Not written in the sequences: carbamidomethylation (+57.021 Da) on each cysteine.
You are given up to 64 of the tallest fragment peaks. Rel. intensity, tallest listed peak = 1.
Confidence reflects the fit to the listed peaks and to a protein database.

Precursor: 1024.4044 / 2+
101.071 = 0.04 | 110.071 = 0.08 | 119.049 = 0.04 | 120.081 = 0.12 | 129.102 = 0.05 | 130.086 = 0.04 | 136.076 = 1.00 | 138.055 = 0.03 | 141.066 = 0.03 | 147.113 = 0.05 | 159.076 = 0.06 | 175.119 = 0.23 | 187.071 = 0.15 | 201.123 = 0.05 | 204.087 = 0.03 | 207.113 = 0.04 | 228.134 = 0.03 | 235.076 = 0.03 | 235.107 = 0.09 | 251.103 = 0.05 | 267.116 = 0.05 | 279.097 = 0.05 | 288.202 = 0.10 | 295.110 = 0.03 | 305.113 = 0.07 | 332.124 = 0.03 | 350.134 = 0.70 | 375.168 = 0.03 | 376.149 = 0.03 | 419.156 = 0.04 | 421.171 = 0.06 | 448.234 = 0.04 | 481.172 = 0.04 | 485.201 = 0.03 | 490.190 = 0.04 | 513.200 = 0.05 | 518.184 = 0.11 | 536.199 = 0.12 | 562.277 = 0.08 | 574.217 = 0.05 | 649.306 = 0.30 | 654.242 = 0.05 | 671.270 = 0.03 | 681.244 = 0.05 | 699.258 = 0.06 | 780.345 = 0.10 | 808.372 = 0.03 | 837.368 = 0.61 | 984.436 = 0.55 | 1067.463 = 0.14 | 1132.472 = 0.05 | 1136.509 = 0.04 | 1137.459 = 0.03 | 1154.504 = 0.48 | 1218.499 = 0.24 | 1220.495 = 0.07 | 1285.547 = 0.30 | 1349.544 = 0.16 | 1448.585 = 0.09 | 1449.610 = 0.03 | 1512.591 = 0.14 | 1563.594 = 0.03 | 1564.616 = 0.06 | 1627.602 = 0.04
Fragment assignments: immonium F at 120.081, immonium Y at 136.076, a2 at 159.076, y1 at 175.119, b2 at 187.071, int(YA-CO) at 207.113, int(SM(ox)) at 235.076, int(YA) at 235.107, int(DY-CO) at 251.103, int(YM-CO) at 267.116, int(DY) at 279.097, y2 at 288.202, int(YM) at 295.110, b3-H2O at 332.124, b3 at 350.134, b4 at 421.171, y3 at 448.234, int(ADYM) at 481.172, int(YADY) at 513.200, b5-H2O at 518.184, b5 at 536.199, y4 at 562.277, y5 at 649.306, b6-H2O at 681.244, b6 at 699.258, y6 at 780.345, y7 at 837.368, y8 at 984.436, y10-CH4SO at 1154.504, y10 at 1218.499, y11-CH4SO at 1285.547, y11 at 1349.544, y12 at 1512.591
Candidate peptides:
#1 GEYADYMSM(ox)FGMSNCIR [secure]
Molecular formula: C85H126N22O29S4
Theoretical neutral mass: 2046.7944 Da
Bonds covered: 14 of 16
Order not shown by the fragments: G1-E2, S8-M9

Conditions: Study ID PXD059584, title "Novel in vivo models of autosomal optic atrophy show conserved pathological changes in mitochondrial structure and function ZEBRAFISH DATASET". The biological source of the sample is Danio rerio. Sample conditions: material: larval heads. Digestion enzyme: trypsin. Spectrometer: Q Exactive. Charge deconvolution was applied to those fragments whose charge was readable.